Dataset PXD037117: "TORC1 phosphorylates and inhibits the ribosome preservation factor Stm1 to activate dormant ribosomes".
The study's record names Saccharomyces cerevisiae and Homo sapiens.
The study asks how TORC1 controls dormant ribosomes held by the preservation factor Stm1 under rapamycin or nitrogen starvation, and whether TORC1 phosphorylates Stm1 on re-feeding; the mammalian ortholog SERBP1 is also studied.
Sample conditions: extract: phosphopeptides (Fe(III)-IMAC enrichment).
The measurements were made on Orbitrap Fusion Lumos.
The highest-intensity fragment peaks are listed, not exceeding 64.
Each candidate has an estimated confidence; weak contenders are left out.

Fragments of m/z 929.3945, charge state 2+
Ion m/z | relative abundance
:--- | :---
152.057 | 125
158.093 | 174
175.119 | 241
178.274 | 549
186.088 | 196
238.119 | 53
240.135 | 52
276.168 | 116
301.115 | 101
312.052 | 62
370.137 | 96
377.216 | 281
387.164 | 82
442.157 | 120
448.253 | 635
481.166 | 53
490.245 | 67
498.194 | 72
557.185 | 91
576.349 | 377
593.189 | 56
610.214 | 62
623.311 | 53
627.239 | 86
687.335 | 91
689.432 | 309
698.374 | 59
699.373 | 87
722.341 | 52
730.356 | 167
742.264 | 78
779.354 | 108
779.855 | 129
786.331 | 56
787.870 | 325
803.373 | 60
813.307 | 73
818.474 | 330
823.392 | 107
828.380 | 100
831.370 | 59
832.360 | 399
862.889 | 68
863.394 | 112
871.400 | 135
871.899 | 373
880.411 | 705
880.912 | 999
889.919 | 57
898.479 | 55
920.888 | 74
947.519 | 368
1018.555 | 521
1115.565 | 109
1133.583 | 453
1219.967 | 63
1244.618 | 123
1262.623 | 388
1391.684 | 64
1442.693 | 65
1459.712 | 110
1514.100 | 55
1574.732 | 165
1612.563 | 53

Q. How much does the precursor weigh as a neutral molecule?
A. 1856.774 Da, where the mass equals 2 times (m/z − 1.00728).

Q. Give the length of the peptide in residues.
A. 16 residues in total.

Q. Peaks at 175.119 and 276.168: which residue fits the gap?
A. Measured gap 101.049 versus residue mass 101.048: a match to threonine (T).

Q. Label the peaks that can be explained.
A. 175.119 y1 | 276.168 y2 | 377.216 y3 | 448.253 y4 | 576.349 y5 | 689.432 y6 | 818.474 y7 | 947.519 y8 | 1018.555 y9 | 1133.583 y10 | 1262.623 y11 | 186.088 b2 | 301.115 b3 | 1115.565 y10-H2O | 1244.618 y11-H2O | 687.335 y12-NH3++ | 1459.712 y13-H3PO4 | 730.356 y13-H3PO4++ | 1574.732 y14-H3PO4 | 787.870 y14-H3PO4++ | 823.392 y15-H3PO4++ | 370.137 b4-H3PO4 | 498.194 b5-H3PO4 | 627.239 b6-H3PO4 | 742.264 b7-H3PO4 | 813.307 b8-H3PO4 | 158.093 a2 | 880.411 p-H3PO4++ | 920.888 p-NH3++ | 880.912 p-H3PO4++ M+1

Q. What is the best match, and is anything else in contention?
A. NADS(ph)QEDAEELKATTR
Assignment confidence: very strong, 99%

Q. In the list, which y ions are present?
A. y1, y2, y3, y4, y5, y6, y7, y8, y9, y10 and y11.

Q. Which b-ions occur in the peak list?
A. b2 and b3.

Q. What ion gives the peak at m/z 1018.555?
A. The peak at m/z 1018.555 is the ion y9, which here means the last 9 residues (AEELKATTR), charge 1+.